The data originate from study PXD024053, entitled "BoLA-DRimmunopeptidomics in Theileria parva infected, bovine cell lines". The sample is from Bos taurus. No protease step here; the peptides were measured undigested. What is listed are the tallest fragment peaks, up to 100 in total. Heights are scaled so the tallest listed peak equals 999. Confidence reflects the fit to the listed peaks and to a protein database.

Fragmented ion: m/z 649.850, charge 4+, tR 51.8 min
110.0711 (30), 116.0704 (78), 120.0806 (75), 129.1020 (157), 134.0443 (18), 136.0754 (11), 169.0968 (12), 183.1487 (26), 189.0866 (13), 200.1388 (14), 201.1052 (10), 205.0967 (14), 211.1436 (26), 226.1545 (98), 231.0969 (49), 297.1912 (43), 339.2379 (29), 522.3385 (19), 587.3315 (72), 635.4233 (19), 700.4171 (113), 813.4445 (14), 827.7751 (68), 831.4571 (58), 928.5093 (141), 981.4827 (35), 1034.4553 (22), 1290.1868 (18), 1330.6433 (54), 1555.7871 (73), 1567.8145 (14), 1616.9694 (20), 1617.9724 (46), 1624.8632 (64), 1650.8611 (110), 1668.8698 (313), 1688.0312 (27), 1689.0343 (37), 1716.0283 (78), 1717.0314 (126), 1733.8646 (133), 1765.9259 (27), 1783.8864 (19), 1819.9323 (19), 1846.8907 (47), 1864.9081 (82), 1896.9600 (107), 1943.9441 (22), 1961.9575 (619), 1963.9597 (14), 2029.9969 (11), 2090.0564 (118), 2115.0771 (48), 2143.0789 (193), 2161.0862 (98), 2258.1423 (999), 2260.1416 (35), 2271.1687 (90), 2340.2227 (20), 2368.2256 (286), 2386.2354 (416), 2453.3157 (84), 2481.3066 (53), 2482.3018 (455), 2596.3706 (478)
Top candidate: LPKPAKPMSQMRMATPMLMRALP (confidence 99%)
PTMs: none
Chemical formula: C113H198N32O27S5
Theoretical neutral mass: 2595.3708 Da
Share of listed intensity explained: 76%
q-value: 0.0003
Measured neutral mass: 2595.371 Da
Assigned peaks: 2258.1423 y20, 1961.9575 y17, 2596.3706 prec, 2386.2354 y21, 1668.8698 b15, 2368.2256 b21, 2143.0789 y19-H2O, 928.5093 y8, 1733.8646 y15, 2090.0564 y18, 700.4171 y6, 1650.8611 b15-H2O, 1896.9600 b17, 2161.0862 y19, 226.1545 PK internal, 2453.3157 a22, 1864.9081 y16, 116.0704 y1, 587.3315 y5, 827.7751 b22 3+, 831.4571 y7, 2481.3066 b22, 1846.8907 y16-H2O, 297.1912 KPA internal, 981.4827 y17 2+, 339.2379 b3, 1765.9259 b16, 211.1436 b2, 183.1487 a2, 1943.9441 y17-H2O, 2340.2227 a21, 522.3385 PKPAK internal, 635.4233 b6, 1567.8145 b14, 200.1388 AK internal, 169.0968 PA internal